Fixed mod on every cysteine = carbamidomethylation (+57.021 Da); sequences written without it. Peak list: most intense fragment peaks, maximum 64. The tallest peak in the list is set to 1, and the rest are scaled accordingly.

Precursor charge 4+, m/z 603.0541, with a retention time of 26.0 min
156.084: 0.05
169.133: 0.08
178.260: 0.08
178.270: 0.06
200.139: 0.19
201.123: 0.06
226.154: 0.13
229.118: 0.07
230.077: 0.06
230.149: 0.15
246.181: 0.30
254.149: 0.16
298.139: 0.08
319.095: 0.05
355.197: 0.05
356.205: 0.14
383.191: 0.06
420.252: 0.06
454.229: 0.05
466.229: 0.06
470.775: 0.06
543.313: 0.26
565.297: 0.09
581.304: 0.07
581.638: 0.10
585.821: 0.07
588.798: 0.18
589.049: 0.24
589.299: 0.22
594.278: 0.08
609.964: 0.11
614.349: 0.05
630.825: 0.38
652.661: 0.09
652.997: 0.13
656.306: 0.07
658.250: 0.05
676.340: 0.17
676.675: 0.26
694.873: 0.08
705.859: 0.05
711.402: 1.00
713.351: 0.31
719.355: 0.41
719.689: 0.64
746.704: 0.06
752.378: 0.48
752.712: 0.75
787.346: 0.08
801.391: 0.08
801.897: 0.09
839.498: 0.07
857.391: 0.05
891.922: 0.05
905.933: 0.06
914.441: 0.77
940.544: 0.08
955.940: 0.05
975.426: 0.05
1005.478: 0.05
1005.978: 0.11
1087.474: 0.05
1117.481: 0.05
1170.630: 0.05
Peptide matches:
  DDEILKVQTKEDGDVFMWLK 0.45
  something unlisted 0.55
Precursor neutral mass: 2408.187 Da
Ions assigned: b10 at 1170.630, b10++ at 585.821

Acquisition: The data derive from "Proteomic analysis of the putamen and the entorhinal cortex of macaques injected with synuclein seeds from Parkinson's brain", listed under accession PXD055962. Recorded for this sample: organism: Papio (baboon). The proteins underwent trypsin digestion. Fragmentation by HCD; spectra measured on Orbitrap Fusion Lumos.